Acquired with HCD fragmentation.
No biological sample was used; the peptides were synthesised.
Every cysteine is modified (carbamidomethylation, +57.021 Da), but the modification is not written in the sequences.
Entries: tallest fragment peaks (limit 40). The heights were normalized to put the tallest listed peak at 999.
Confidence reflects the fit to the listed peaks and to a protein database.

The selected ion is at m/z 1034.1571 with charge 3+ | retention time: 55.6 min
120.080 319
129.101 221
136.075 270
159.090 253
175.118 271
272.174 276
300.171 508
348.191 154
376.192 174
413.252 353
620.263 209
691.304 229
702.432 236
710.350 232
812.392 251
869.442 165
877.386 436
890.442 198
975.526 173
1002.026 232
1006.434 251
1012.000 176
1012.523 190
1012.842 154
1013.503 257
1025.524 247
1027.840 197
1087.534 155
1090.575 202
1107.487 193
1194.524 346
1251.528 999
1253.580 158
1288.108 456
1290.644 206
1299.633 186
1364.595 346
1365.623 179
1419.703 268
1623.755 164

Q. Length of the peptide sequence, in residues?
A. It contains 27 residues.

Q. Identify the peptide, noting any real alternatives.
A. RTILFASWDAEEFGLLGSTEWAEDNSR (0.99)

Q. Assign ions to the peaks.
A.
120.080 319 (immonium F)
129.101 221 (?)
136.075 270 (?)
159.090 253 (immonium W)
175.118 271 (y_1)
272.174 276 (?)
300.171 508 (?)
348.191 154 (?)
376.192 174 (y_3)
413.252 353 (?)
620.263 209 (y_5)
691.304 229 (y_6)
702.432 236 (b_6)
710.350 232 (b_12(2+))
812.392 251 (b_14(2+))
869.442 165 (?)
877.386 436 (y_7)
890.442 198 (?)
975.526 173 (b_8)
1002.026 232 (?)
1006.434 251 (y_8)
1012.000 176 (?)
1012.523 190 (?)
1012.842 154 (?)
1013.503 257 (?)
1025.524 247 (?)
1027.840 197 (?)
1087.534 155 (?)
1090.575 202 (b_9)
1107.487 193 (y_9)
1194.524 346 (y_10)
1251.528 999 (y_11)
1253.580 158 (?)
1288.108 456 (?)
1290.644 206 (b_11)
1299.633 186 (?)
1364.595 346 (y_12)
1365.623 179 (y_24(2+))
1419.703 268 (b_12)
1623.755 164 (b_14)

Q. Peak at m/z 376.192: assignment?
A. m/z 376.192 represents y_3, namely the last 3 residues (NSR), charge 1+.

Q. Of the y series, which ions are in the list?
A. y1, y3, y5, y6, y7, y8, y9, y10, y11, y12 and y24.

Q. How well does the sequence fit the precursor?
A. We calculate m/z 1034.1597, so the error is -2.6 ppm.